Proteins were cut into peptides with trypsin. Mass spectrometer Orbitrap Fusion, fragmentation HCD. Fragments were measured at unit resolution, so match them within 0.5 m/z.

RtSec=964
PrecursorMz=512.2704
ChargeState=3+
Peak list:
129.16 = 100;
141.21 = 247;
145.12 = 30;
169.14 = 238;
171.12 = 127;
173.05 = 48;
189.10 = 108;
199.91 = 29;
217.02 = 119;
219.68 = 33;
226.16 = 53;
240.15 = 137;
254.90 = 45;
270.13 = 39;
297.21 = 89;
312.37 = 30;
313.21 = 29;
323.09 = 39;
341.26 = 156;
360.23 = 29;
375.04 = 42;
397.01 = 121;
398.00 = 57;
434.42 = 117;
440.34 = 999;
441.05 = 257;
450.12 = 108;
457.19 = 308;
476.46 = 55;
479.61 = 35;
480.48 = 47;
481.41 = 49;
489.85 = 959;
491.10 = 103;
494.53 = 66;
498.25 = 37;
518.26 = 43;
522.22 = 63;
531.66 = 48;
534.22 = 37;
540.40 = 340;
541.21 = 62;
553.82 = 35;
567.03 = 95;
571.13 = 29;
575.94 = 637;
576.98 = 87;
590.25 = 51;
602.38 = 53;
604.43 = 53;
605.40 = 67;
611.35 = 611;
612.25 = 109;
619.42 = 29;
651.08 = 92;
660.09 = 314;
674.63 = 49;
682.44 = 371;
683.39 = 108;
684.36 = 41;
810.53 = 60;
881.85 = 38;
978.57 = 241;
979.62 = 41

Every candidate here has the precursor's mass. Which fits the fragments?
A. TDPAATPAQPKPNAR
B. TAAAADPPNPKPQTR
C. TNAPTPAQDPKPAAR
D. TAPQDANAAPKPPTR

A, namely TDPAATPAQPKPNAR. Matched b and y ions by option: 14 for A, 2 for B, 2 for C and 4 for D.

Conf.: 0.99
Fragment annotation:
360.23: y3
457.19: y4
682.44: y6
810.53: y7
441.05: y8++
978.57: y9
489.85: y9++
540.40: y10++
575.94: y11++
611.35: y12++
660.09: y13++
440.34: y13+++
217.02: b2
567.03: y11-H2O++
651.08: y13-H2O++
189.10: a2
683.39: y6 iso1
979.62: y9 iso1